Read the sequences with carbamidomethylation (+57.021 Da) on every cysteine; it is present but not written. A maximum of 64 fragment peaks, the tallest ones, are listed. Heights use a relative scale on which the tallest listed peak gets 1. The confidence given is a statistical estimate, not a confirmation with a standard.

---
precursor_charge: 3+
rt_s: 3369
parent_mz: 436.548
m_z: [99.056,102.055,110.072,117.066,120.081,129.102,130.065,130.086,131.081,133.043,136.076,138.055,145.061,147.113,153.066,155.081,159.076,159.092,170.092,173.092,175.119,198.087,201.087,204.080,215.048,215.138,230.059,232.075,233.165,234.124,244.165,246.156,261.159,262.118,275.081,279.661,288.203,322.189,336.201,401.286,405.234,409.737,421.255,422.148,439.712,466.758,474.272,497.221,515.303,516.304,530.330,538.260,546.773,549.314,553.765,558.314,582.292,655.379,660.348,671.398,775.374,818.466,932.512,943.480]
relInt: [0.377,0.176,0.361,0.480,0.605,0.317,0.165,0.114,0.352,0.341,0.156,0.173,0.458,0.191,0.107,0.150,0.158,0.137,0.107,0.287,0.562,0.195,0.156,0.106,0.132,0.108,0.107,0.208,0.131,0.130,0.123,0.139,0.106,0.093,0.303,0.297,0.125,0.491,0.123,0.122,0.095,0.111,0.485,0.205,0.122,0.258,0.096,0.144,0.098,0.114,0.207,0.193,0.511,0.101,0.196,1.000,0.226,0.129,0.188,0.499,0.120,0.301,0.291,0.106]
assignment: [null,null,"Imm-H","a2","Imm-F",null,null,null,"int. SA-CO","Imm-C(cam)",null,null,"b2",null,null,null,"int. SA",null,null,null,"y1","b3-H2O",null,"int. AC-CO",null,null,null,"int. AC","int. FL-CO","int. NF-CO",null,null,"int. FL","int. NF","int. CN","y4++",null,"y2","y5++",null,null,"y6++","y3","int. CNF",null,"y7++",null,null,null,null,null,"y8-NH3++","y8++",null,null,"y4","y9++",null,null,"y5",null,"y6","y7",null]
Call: GSACNFLHVFR
Confidence in the match: very high, 99%
Intensity explained: 65%
Bond coverage: 9 of 10
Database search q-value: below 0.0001
Species: Nasonia vitripennis

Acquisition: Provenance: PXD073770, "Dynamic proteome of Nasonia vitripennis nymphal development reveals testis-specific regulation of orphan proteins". Taxon: Nasonia vitripennis. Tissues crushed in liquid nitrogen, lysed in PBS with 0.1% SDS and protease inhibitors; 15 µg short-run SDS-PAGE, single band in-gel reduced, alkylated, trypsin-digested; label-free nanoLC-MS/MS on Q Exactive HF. Cleaved with trypsin. Recorded on Q Exactive HF.